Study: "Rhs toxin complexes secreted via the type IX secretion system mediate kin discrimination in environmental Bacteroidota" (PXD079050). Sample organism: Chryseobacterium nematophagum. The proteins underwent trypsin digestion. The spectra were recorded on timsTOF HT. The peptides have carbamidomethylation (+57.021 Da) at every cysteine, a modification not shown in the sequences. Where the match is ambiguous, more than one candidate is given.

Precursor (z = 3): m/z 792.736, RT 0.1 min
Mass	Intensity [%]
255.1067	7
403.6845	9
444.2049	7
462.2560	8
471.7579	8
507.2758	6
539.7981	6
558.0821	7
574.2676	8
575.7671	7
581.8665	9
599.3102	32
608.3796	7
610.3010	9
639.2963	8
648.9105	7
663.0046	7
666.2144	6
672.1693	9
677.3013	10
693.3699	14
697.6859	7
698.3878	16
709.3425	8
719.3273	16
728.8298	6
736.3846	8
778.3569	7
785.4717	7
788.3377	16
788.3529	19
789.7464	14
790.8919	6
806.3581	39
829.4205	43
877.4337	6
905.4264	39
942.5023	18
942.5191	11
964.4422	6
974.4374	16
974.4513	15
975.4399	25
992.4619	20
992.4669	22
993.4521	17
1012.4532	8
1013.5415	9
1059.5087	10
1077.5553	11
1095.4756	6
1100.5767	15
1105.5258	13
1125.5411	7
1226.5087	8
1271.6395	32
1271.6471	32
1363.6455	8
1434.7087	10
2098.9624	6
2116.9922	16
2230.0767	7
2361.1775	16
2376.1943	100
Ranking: {"RFNDWSVSIGGGSALMVHSDLK": 0.99}
Cleavages seen: 15 of 21; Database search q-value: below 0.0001; Measured neutral mass: 2375.186 Da
Ion assignments: 403.6845 [b6^2] | 444.2049 [b7-18^2] | 462.2560 [y4] | 471.7579 [y8^2] | 507.2758 [y9^2] | 599.3102 [y5] | 610.3010 [b11^2] | 698.3878 [y6] | 719.3273 [b5] | 736.3846 [y15^2] | 788.3529 [b6-18] | 806.3581 [b6] | 829.4205 [y7] | 877.4337 [a7] | 905.4264 [b7] | 942.5023 [y8] | 974.4513 [b8-18] | 975.4399 [b8-17] | 992.4619 [b8] | 992.4669 [b19-18^2] | 1013.5415 [y9] | 1077.5553 [a9] | 1100.5767 [y10] | 1105.5258 [b9] | 1271.6395 [y13] | 1363.6455 [b13] | 2098.9624 [b20-18] | 2116.9922 [b20] | 2230.0767 [b21]